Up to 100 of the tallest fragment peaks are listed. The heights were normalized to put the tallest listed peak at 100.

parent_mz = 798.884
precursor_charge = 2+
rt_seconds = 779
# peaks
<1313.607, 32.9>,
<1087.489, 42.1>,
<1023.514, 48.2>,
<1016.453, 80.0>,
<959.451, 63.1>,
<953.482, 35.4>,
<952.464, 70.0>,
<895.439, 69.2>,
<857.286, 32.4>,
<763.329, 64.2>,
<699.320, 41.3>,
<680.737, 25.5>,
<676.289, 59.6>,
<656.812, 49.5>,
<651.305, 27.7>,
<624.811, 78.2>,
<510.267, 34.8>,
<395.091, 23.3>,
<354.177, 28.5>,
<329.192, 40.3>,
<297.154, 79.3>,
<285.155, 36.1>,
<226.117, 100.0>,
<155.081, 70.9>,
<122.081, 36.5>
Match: VGQPGAAGPVSPM(+15.99)CPGR
Estimated confidence: 90%
PTMs: oxidation on M13
Theoretical neutral mass: 1595.7548 Da
Share of listed intensity explained: 74%
Bond coverage: 7 of 16
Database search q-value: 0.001
From protein: Alpha-2-HS-glycoprotein (Ahsg, P29699)
Organism: Mus musculus
Peak annotations:
226.12	internal-PGA
1016.45	y10+
297.15	internal-PGAA
624.81	y14-CH4SO++
952.46	y10-CH4SO+
895.44	y9-CH4SO+
763.33	y7+
959.45	y9+
676.29	y6+
656.81	y14++
1087.49	y11+
699.32	y7-CH4SO+
329.19	y3+
285.16	b3+
510.27	b6+
354.18	internal-QPGA

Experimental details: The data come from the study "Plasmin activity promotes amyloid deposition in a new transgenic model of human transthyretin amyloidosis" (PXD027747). Species of origin: Mus musculus. The protease here was trypsin. Acquisition details: instrument Q Exactive, fragmentation HCD.